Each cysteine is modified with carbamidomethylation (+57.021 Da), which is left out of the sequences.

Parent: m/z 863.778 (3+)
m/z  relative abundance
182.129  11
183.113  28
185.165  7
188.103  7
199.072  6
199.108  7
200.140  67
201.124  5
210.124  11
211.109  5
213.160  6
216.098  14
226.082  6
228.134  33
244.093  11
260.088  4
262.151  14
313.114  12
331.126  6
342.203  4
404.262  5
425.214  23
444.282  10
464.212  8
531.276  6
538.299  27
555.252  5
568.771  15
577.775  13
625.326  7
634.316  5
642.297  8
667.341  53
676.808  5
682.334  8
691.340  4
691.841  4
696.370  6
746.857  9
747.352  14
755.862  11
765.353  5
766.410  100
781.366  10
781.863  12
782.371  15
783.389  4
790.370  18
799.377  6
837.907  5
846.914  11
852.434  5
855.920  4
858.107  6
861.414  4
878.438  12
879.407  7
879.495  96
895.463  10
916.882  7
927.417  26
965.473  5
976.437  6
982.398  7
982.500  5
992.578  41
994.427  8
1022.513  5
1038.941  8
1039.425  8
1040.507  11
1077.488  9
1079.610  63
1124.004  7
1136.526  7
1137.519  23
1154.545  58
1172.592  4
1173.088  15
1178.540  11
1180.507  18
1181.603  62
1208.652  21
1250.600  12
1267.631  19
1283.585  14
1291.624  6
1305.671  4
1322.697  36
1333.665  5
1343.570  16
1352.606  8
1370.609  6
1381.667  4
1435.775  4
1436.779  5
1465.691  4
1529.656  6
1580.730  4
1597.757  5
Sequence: QVPDRADISGDINESLIVELYSR - high, 99%
PTMs: none | Explained intensity: 72% | Bonds covered: 13 of 22 | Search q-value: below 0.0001 | Protein: Small ribosomal subunit protein uS4 (rpsD, Q0K644) | Residues: 185-207 | Taxon: Cupriavidus necator | Neutral mass: 2588.312 Da | Order taken from the database: Q1-V2, P3-I8, G10-D11, V18-E19, S22-R23
Assigned peaks:
m/z 262.151: y2+
m/z 425.214: y3+
m/z 538.299: y4+
m/z 766.410: y6+
m/z 879.495: y7+
m/z 992.578: y8+
m/z 1079.610: y9+
m/z 1208.652: y10+
m/z 1322.697: y11+
m/z 1435.775: y12+
m/z 1181.603: y21++
m/z 228.134: b2+
m/z 895.463: b8+
m/z 982.500: b9+
m/z 1154.545: b11+
m/z 577.775: b11++
m/z 1267.631: b12+
m/z 634.316: b12++
m/z 1381.667: b13+
m/z 691.340: b13++
m/z 755.862: b14++
m/z 1597.757: b15+
m/z 799.377: b15++
m/z 855.920: b16++
m/z 1305.671: y11-NH3+
m/z 1172.592: y21-H2O++
m/z 1173.088: y21-NH3++
m/z 210.124: b2-H2O+
m/z 211.109: b2-NH3+
m/z 765.353: b7-NH3+
m/z 878.438: b8-NH3+
m/z 965.473: b9-NH3+
m/z 1136.526: b11-H2O+
m/z 1137.519: b11-NH3+
m/z 568.771: b11-H2O++
m/z 1250.600: b12-NH3+
m/z 682.334: b13-H2O++
m/z 746.857: b14-H2O++
m/z 747.352: b14-NH3++
m/z 1580.730: b15-NH3+
m/z 790.370: b15-H2O++
m/z 846.914: b16-H2O++
m/z 200.140: a2+
m/z 858.107: parent-NH3+++
m/z 183.113: internal-IS-H2O
m/z 185.165: internal-IV-CO
m/z 201.124: internal-IS
m/z 213.160: internal-IV
m/z 216.098: internal-NE-CO
m/z 226.082: internal-NE-H2O
m/z 244.093: internal-NE
m/z 260.088: internal-SGD
m/z 313.114: internal-NES-H2O
m/z 331.126: internal-NES
m/z 342.203: internal-IVE
m/z 555.252: internal-PDRAD
m/z 691.841: b13++ isotope
m/z 1436.779: y12+ isotope

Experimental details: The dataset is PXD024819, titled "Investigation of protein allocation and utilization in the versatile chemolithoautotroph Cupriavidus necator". Sampled organism(s): Cupriavidus necator H16. Sample details: strain: H16 (DSM 428); genome: GCA_000009285.2; material: whole cells; setting: chemostat steady state; medium: minimal medium, ammonium limitation (fructose carbon source); dilution rate: 0.25 per hour. The proteins were cleaved with trypsin. Note that the data were acquired on Q Exactive HF with HCD fragmentation.